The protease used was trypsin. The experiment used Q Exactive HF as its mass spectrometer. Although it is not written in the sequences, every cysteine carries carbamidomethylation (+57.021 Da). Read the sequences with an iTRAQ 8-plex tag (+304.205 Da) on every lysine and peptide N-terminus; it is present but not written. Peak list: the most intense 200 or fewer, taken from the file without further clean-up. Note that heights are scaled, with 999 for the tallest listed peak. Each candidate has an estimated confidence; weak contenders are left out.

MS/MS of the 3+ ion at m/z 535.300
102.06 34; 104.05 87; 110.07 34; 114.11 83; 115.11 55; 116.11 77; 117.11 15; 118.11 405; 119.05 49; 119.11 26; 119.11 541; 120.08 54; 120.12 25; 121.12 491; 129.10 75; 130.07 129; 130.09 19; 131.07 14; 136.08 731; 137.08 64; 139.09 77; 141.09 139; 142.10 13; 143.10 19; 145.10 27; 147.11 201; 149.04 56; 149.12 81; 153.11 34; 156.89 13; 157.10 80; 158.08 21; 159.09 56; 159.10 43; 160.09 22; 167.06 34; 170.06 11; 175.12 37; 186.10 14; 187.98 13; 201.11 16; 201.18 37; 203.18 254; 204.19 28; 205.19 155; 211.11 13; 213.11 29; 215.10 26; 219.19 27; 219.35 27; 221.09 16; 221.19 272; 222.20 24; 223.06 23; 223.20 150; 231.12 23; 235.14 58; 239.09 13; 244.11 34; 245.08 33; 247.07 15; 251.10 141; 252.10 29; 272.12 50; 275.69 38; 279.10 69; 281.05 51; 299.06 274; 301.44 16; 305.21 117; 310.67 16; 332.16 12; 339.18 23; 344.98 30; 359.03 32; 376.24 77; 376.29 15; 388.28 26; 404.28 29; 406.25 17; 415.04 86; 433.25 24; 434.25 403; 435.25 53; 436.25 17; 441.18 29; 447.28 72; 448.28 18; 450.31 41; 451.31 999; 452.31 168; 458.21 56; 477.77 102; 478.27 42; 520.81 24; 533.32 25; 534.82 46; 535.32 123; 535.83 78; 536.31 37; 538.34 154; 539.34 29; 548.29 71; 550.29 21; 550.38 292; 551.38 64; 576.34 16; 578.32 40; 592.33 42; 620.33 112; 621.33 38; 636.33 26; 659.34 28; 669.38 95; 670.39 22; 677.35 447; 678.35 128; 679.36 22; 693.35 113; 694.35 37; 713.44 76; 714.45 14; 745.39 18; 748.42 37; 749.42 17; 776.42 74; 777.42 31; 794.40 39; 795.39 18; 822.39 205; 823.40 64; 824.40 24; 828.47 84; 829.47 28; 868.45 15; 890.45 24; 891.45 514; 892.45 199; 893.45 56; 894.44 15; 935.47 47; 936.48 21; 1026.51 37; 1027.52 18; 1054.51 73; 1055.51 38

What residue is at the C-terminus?
Lysine, i.e. K.

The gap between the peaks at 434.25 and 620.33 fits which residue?
For a gap of 186.08, the match is tryptophan (W), with residue mass 186.08.

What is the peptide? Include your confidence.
{"EWGVDYVK": 0.99}

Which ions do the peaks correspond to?
451.31 y1 | 136.08 imm Y | 119.11 reporter ion | 891.45 b5 | 121.12 reporter ion | 677.35 b3 | 118.11 reporter ion | 434.25 b1 | 550.38 y2 | 892.45 b5+i | 452.31 y1+i | 251.10 int. DY-CO | 678.35 b3+i | 305.21 intact tag | 620.33 b2 | 828.47 y4 | 114.11 reporter ion | 157.10 int. GV | 116.11 reporter ion | 713.44 y3 | 129.10 int. GV-CO | 776.42 b4 | 1054.51 b6 | 279.10 int. DY | 137.08 imm Y+i | 551.38 y2+i | 159.09 imm W | 893.45 b5+2i | 115.11 reporter ion | 435.25 b1+i | 272.12 int. GVD | 592.33 a2 | 275.69 y2^2 | 621.33 b2+i | 1055.51 b6+i | 1026.51 a6 | 748.42 a4 | 244.11 int. WG | 102.06 imm E | 777.42 b4+i | 252.10 int. DY-CO+i | 829.47 y4+i | 659.34 b3-H2O | 119.11 reporter ion | 120.12 reporter ion | 679.36 b3+2i | 1027.52 a6+i | 406.25 a1 | 749.42 a4+i | 436.25 b1+2i | 117.11 reporter ion | 714.45 y3+i

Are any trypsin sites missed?
None present.